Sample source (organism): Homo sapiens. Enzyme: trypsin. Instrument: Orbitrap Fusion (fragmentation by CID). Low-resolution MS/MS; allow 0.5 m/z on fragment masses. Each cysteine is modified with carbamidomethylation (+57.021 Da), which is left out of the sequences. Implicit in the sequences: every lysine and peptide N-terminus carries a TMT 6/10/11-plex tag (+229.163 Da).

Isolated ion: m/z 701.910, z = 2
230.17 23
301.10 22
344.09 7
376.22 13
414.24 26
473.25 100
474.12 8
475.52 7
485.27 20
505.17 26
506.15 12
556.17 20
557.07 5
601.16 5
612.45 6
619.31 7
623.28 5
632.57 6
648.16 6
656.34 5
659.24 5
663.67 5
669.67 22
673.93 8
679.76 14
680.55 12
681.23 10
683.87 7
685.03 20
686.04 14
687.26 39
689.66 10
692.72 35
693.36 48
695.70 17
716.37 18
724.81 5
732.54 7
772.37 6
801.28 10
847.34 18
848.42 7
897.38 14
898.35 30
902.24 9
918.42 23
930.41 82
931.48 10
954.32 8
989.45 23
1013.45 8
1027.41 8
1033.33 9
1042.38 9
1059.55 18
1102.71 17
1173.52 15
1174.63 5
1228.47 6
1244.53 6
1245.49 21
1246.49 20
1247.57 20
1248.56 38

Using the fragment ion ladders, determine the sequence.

Given a precursor m/z of 701.910 and a charge of 2+, the neutral mass equals 1401.805 Da.

From a start of water plus a proton (19.018), the y ions read from the C-terminal end:
y1 376.22: +357.20 = K(+229.16)
y2 473.25: +97.03 = P
y4 716.37: +243.12 = possibly D + Q, or E + N, or G + W, or R + S (order not shown)
y5 847.34: +130.97 = M
y6 918.42: +71.08 = A
y7 989.45: +71.03 = A
From the final y ion to the whole peptide (MH+): 413.36 = possibly A + L/I, or P + S, after taking off the terminal +229.16 (order not shown)

From a start of one proton (1.007), the b ions read from the N-terminal end:
b1 301.10: +300.09 = A with the terminal +229.16
b2 414.24: +113.14 = L/I
b3 485.27: +71.03 = A
b4 556.17: +70.90 = A
b5 687.26: +131.09 = M
b6 801.28: +114.02 = N
b7 930.41: +129.13 = E
b8 1027.41: +97.00 = P
MH+ - H2O - last b ion: 357.39 = K(+229.16)

The assignment is AIAAMNEPK, and calculation gives its mass as 1401.806 Da. Telling L from I takes more than these masses.

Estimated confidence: confident, 99%
Fragment annotation: b1+ 301.10, y1+ 376.22, b2+ 414.24, y2+ 473.25, y2+ iso1 474.12, b3+ 485.27, b4+ 556.17, b4+ iso1 557.07, a5+ 659.24, b5+ 687.26, precursor-H2O++ 692.72, y4+ 716.37, b6+ 801.28, y5+ 847.34, y5+ iso1 848.42, y6+ 918.42, b7+ 930.41, b7+ iso1 931.48, y7+ 989.45, b8+ 1027.41